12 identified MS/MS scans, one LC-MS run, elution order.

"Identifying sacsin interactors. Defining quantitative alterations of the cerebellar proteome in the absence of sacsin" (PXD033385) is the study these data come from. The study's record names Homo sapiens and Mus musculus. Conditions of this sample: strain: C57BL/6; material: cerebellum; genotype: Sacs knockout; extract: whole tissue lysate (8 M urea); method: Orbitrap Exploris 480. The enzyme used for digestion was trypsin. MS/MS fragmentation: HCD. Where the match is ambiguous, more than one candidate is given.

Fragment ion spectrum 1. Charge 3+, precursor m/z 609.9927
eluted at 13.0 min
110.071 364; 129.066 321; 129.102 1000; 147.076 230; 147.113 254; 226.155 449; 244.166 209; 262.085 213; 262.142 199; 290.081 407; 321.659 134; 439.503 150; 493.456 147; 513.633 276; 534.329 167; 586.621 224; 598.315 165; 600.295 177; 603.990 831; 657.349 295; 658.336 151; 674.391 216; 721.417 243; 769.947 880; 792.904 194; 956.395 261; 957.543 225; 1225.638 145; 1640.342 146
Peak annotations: y1 +K 147.11, y2 +P 244.17, y6 674.39, y9 +PSV 957.54, y13++ 721.42, y14++ +P 769.95, y14+++ 513.63, b2 +EC[+57.0215] 290.08, b14++ 792.90, y1-H2O 129.10, y2-H2O 226.16, y6-NH3 657.35, a2 262.09, precursor-H2O+++ 603.99
Candidate sequences:
- EC[+57.0215]PKVEKPSVQSSKPK (confidence 90%)
Share of listed intensity explained: 66%
Protein match: Microtubule-associated protein 6 (Map6, Q7TSJ2)
Taxon: Mus musculus

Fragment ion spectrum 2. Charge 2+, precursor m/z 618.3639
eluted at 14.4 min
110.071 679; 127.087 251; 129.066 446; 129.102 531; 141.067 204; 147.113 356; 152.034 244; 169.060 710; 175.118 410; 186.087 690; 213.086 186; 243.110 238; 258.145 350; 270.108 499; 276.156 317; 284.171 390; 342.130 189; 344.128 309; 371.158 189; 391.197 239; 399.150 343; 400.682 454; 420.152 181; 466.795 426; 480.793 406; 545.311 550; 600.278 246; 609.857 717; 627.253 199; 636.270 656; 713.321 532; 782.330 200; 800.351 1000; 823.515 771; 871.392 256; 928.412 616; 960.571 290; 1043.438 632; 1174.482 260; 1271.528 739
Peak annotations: y1 +K 147.11, y2 +E 276.16, b7 823.52, b8 +H 960.57, b8++ 480.79, b9++ +E 545.31, y1-H2O 129.10, y2-H2O 258.15, precursor-NH3++ 609.86, imm(H) 110.07
Candidate sequences:
- ILRVQVNHEK (confidence 90%)
Share of listed intensity explained: 29%
Looks chimeric with: GQGPDEPMDGASGENEHK/3 at m/z 618.92, with b2 186.09, b3 243.11, y2 284.17, y6 713.32, y7 800.35, y8 871.39, y9 928.41, y10 1043.44, y11 1174.48, y12 1271.53

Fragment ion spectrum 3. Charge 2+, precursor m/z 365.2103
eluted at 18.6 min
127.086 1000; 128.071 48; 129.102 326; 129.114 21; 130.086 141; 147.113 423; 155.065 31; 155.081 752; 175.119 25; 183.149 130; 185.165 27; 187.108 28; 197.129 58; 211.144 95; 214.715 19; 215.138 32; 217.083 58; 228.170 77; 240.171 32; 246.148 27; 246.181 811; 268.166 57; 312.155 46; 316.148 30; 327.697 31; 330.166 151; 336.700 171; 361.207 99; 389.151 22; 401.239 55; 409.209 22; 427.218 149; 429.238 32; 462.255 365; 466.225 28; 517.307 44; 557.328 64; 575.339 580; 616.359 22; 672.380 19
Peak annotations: y1 +K 147.11, y2 +V 246.18, y3 +D 361.21, y4 +T 462.26, y5 +L 575.34, y6++ +P 336.70, b2 +GP 155.08, b3 +L 268.17, y1-H2O 129.10, y1-NH3 130.09, y2-H2O 228.17, y5-H2O 557.33, y6-H2O++ 327.70, b5-H2O 466.23, a2 127.09, a3 240.17, int PL-CO 183.15, int LT-H2O 197.13, int PL 211.14, int LT 215.14, int TD 217.08, int LTD-H2O 312.16, int TDV 316.15, int LTD 330.17, int PLTD 427.22
Candidate sequences:
- GPLTDVK (confidence 99%)
Share of listed intensity explained: 93%
Protein match: MICOS complex subunit Mic25 (Chchd6, Q91VN4)
Taxon: Mus musculus

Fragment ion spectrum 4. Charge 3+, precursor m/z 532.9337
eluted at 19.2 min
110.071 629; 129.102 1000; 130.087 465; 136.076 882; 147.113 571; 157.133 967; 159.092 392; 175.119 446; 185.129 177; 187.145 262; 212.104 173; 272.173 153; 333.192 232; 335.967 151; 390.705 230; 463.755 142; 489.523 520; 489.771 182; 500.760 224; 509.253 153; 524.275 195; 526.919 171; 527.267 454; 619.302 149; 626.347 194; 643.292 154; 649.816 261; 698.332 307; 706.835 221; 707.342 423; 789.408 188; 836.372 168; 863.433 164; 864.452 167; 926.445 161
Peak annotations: y1 +K 147.11, y2 +W 333.19, y4 +GH 527.27, y5 +V 626.35, y6 +Y 789.41, y10++ 649.82, y11++ +N 706.84, y12+++ +L 509.25, b2 +AL 185.13, y1-H2O 129.10, y1-NH3 130.09, y11-NH3++ 698.33, a2 157.13, imm(H) 110.07, imm(Y) 136.08, imm(W) 159.09
Candidate sequences:
- ALNKEDHYVGHWK (confidence 99%)
Share of listed intensity explained: 63%
Protein match: Alsin (Als2, Q920R0)
Taxon: Mus musculus

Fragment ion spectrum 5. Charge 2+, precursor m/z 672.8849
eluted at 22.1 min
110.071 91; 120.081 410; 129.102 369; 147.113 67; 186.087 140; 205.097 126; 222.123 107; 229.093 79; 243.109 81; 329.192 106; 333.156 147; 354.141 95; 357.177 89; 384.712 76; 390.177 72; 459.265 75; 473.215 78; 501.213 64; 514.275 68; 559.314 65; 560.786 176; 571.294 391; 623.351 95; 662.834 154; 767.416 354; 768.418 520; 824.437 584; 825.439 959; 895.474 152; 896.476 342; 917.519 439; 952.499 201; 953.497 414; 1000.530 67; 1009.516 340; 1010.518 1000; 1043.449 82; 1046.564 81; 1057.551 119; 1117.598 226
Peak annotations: y8 917.52, y8++ 459.27, y9 +E 1046.56, y10 +A 1117.60, y11++ +K 623.35, imm(F) 120.08
Candidate sequences:
- VKAEPAKIDAFR (confidence 90%)
Share of listed intensity explained: 15%
Protein match: Phosphoglycerate kinase 1 (Pgk1, P09411)
Taxon: Mus musculus
Looks chimeric with: FGQGGAGPVGGQGPR/2 at m/z 671.34, with b2 205.10, y3 329.19, b3 333.16, b4 390.18, y5 514.28, y6 571.29, y8 767.42, y9 824.44, y10 895.47, y11 952.50, y12 1009.52

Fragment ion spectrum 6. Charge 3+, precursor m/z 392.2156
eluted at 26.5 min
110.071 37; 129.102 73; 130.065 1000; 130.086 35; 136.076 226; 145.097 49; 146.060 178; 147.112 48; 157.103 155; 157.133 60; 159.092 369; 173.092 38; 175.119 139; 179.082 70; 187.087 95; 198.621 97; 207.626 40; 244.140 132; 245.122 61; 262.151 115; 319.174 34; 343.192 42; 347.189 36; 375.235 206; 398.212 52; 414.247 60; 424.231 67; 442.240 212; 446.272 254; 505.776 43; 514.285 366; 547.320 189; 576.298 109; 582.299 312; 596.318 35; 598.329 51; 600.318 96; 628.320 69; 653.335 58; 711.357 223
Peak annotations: y1 +R 175.12, y2 +S 262.15, y3 +L 375.24, y4 +A 446.27, y5 +T 547.32, b2 +RS 244.14, b4 +PT 442.24, b5 +W 628.32, y2-NH3 245.12, b4-H2O 424.23, b6-H2O 711.36, a4 414.25, imm(W) 159.09
Candidate sequences:
- RSPTWTALSR (confidence 99%)
Share of listed intensity explained: 38%

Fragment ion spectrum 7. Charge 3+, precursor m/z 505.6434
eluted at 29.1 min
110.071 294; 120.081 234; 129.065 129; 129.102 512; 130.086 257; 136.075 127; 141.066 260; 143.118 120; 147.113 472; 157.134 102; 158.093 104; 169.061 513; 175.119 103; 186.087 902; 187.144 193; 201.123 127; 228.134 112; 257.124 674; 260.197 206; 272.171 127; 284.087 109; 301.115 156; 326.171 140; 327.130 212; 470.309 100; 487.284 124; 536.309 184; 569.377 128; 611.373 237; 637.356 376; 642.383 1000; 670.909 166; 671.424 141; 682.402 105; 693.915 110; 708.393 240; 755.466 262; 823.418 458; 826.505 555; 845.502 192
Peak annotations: y1 +K 147.11, y7 845.50, b4 470.31, b5 +V 569.38, b11++ 611.37, y1-H2O 129.10, y1-NH3 130.09, imm(F) 120.08
Candidate sequences:
- LRTVVTPARVQFK (confidence 90%)
Share of listed intensity explained: 20%
Protein match: Acyl-protein thioesterase 2 (Lypla2, Q9WTL7)
Taxon: Mus musculus

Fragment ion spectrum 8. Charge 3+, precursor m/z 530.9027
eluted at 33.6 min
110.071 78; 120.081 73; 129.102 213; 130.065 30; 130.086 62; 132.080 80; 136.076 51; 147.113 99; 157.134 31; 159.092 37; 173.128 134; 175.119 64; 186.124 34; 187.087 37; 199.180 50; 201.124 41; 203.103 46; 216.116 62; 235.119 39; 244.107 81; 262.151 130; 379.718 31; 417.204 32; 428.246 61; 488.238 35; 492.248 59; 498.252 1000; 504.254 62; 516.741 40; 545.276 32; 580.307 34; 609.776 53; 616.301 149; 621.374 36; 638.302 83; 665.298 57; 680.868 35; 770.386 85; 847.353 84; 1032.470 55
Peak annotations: y1 +R 175.12, y7 847.35, y9 +GK 1032.47, y9++ 516.74, y10++ +W 609.78, b2 +GW 244.11, y11-H2O++ 665.30, a2 216.12, imm(W) 159.09
Candidate sequences:
- GWEWGKDDNDNVR (confidence 90%)
Share of listed intensity explained: 15%
Protein match: OTU domain-containing protein 7B (Otud7b, B2RUR8)
Taxon: Mus musculus

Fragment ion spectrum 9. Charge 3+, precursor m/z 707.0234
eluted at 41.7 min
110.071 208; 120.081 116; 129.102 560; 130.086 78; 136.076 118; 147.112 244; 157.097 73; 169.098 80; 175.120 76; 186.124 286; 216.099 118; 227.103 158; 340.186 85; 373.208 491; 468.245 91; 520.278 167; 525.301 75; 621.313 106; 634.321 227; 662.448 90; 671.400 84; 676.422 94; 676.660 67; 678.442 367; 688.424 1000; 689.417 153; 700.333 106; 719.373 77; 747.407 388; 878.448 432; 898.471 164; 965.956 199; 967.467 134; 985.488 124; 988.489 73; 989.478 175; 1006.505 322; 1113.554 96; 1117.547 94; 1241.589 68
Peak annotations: y1 +K 147.11, y3 +PE 373.21, y4 +F 520.28, y5 +N 634.32, y6 +L 747.41, y7 +M 878.45, y8 +Q 1006.51, y17++ 967.47, b2 +GK 186.12, b5 +PEL 525.30, b9 898.47, b10 +S 985.49, b11 +Q 1113.55, b12 +Q 1241.59, b12++ 621.31, y1-H2O 129.10, y1-NH3 130.09, y8-H2O 988.49, y8-NH3 989.48, y9-NH3 1117.55, b2-NH3 169.10, int QS 216.10, int PE 227.10, int PEL 340.19, int PELQ 468.25, imm(F) 120.08
Candidate sequences:
- GKPELQSSASQQMLNFPEK (confidence 99%)
Share of listed intensity explained: 65%
Protein match: SWI/SNF related, matrix associated, actin dependent regulator of chromatin, subfamily c, member 2 (Smarcc2, Q3UID0)
Taxon: Mus musculus

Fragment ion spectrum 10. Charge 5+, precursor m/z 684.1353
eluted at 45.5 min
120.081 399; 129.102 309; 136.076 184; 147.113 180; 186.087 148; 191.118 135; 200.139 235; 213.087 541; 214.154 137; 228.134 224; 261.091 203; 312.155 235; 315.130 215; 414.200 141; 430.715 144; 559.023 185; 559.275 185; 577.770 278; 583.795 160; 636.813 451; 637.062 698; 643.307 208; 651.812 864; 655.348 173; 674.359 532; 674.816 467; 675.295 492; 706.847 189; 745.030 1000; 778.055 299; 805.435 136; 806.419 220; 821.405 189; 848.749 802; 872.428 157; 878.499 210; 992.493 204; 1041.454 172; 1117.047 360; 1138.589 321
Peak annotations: y7++ 430.72, y12++ 706.85, y19++ 1117.05, y19+++ 745.03, y20+++ +V 778.06, y22+++ +PD 848.75, y23+++ +A 872.43, b3 +GGA 186.09, b4 +E 315.13, b5 +V 414.20, b7 +QI 655.35, int PDV 312.16, imm(F) 120.08
Candidate sequences:
- GGAEVQIFAPDVPQMHVIDHTKGEPSERESR (confidence 90%)
Share of listed intensity explained: 34%

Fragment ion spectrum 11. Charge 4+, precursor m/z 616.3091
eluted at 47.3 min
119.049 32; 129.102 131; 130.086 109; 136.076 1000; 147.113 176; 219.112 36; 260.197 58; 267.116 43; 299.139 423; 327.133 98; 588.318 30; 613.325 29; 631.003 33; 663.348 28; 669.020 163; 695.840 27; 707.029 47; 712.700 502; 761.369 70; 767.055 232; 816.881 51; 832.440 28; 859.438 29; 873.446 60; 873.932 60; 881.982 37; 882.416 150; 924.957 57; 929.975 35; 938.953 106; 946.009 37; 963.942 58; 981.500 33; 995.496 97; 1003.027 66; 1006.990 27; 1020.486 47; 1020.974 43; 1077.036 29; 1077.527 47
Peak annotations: y1 +K 147.11, y2 +L 260.20, y13++ 832.44, y14++ +V 881.98, y14+++ 588.32, y15++ +Q 946.01, y15+++ 631.00, y16++ +N 1003.03, y16+++ 669.02, y17+++ +M 712.70, y18+++ +Y 767.06, b2 +YY 327.13, y1-H2O 129.10, y1-NH3 130.09, a2 299.14, imm(Y) 136.08
Candidate sequences:
- YYMNQVEETRYRVDQNLLK (confidence 90%)
Share of listed intensity explained: 72%
Protein match: Thimet oligopeptidase (Thop1, Q8C1A5)
Taxon: Mus musculus

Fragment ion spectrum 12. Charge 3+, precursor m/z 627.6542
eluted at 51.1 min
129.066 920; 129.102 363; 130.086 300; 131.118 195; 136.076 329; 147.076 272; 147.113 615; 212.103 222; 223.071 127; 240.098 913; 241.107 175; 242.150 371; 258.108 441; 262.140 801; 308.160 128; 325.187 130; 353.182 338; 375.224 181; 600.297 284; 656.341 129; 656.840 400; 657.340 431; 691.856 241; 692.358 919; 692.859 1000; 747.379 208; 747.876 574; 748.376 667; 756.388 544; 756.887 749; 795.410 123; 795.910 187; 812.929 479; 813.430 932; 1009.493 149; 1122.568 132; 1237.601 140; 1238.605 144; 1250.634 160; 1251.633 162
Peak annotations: y1 +K 147.11, y2 +D 262.14, y3 +I 375.22, y11++ 656.34, y12++ +A 691.86, b2 +EQ 258.11, y1-H2O 129.10, y1-NH3 130.09, y7-H2O 795.41, y13-NH3++ 747.38, b2-H2O 240.10, b3-H2O 353.18, imm(Y) 136.08
Candidate sequences:
- EQLQALNDRFAGYIDK (confidence 90%)
Share of listed intensity explained: 32%